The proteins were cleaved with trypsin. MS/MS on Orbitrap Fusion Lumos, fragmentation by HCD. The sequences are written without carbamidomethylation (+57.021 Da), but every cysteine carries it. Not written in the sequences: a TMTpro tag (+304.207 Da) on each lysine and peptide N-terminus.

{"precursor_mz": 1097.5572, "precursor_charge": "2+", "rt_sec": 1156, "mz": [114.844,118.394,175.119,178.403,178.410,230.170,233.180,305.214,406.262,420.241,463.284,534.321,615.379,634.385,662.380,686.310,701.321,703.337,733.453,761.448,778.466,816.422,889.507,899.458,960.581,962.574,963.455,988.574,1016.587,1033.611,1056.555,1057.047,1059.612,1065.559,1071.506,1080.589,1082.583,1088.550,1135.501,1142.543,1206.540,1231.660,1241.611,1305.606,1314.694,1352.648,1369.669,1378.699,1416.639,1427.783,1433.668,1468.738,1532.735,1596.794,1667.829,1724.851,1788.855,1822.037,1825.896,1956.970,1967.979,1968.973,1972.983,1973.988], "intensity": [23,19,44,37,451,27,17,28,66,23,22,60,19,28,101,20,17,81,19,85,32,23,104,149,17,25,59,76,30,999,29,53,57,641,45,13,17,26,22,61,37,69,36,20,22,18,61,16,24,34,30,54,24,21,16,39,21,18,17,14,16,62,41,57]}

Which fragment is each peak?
{"175.12": "y1", "305.21": "cleaved tag", "406.26": "b1", "463.28": "b2", "534.32": "b3", "634.39": "a4", "662.38": "b4", "686.31": "y6-NH3", "703.34": "y6", "733.45": "a5", "761.45": "b5", "816.42": "y7", "889.51": "b6", "899.46": "y8-CH4SO", "960.58": "a7", "963.46": "y8", "988.57": "b7", "1059.61": "b8", "1065.56": "p-CH4SO 2+", "1071.51": "y10-CH4SO", "1088.55": "p-H2O 2+", "1135.50": "y10", "1142.54": "y11-CH4SO", "1206.54": "y11", "1231.66": "b10", "1241.61": "y12-CH4SO", "1305.61": "y12", "1314.69": "b11-CH4SO", "1369.67": "y13-CH4SO", "1378.70": "b11", "1416.64": "y13-NH3", "1427.78": "b12-CH4SO", "1433.67": "y13", "1468.74": "y14-CH4SO", "1532.74": "y14", "1596.79": "y15-CH4SO", "1667.83": "y16-CH4SO", "1724.85": "y17-CH4SO", "1788.86": "y17"}

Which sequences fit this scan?
1. TGAQVQVAGDM(+15.99)LPNSTER (prob. 99%)

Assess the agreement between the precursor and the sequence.
By calculation the m/z is 1097.5583, which means an error of -1.0 ppm.